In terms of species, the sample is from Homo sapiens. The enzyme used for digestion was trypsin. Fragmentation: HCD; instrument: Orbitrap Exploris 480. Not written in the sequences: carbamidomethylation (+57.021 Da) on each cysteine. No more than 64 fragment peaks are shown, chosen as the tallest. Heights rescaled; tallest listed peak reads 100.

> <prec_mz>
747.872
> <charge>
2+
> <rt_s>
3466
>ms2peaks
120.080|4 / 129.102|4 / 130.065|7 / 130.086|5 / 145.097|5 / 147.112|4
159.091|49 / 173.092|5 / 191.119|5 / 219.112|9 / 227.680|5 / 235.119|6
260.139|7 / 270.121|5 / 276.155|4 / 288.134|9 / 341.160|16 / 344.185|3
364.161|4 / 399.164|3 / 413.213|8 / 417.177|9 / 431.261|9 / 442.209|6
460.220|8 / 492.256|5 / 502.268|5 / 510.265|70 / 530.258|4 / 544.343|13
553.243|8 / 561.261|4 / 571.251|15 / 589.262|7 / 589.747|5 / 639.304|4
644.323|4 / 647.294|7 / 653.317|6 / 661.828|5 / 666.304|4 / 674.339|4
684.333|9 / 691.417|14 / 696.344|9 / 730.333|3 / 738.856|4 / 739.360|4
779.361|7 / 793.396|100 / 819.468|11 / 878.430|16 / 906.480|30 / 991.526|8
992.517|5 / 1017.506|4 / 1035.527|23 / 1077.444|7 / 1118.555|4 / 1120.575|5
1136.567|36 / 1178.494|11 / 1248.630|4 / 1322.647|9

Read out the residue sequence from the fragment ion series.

Neutral mass 1493.729 Da (precursor m/z 747.872, 2+).

We read the y series from the C-terminus, starting from water plus a proton (19.018):
y1 147.112: +128.094 = K
y2 276.155: +129.043 = E
y3 413.213: +137.058 = H
y4 510.265: +97.052 = P
y5 696.344: +186.079 = W
y6 793.396: +97.052 = P
y7 906.480: +113.084 = L/I
y8 1035.527: +129.047 = E
y9 1136.567: +101.040 = T
y10 1322.647: +186.080 = W
Intact peptide (MH+) less the final y ion: 172.09 = a gap that fits A + T (order open)

We read the b series from the N-terminus, starting from a proton (1.007):
b2 173.092: +172.085 = a gap that fits A + T (order open)
b4 460.220: +287.128 = a gap that fits M + R, or T + W (order open)
b5 589.262: +129.042 = E

So far the sequence reads <172.085>WTELPWPHEK, with masses in place of the unread parts. I and L are not distinguished.

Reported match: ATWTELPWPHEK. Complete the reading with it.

- AT: calculated 172.085, observed 172.085
The whole peptide comes to 1493.730 Da, against 1493.729 measured.

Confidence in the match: near certain, 99%
Peaks accounted for: 147.112 is y1, 276.155 is y2, 413.213 is y3, 510.265 is y4, 696.344 is y5, 793.396 is y6, 906.480 is y7, 1035.527 is y8, 1136.567 is y9, 1322.647 is y10, 661.828 is y10^2, 173.092 is b2, 460.220 is b4, 589.262 is b5, 129.102 is y1-H2O, 130.086 is y1-NH3, 492.256 is y4-H2O, 1017.506 is y8-H2O, 1118.555 is y9-H2O, 653.317 is y10-NH3^2, 341.160 is b3-H2O, 442.209 is b4-H2O, 571.251 is b5-H2O, 684.333 is b6-H2O, 145.097 is a2, 739.360 is precursor-NH3^2, 235.119 is internal PH, 260.139 is internal TW-CO, 270.121 is internal TW-H2O, 288.134 is internal TW, 364.161 is internal PHE, 399.164 is internal WTE-H2O, 417.177 is internal WTE, 530.258 is internal WTEL, 647.294 is internal PWPHE, 159.091 is immonium W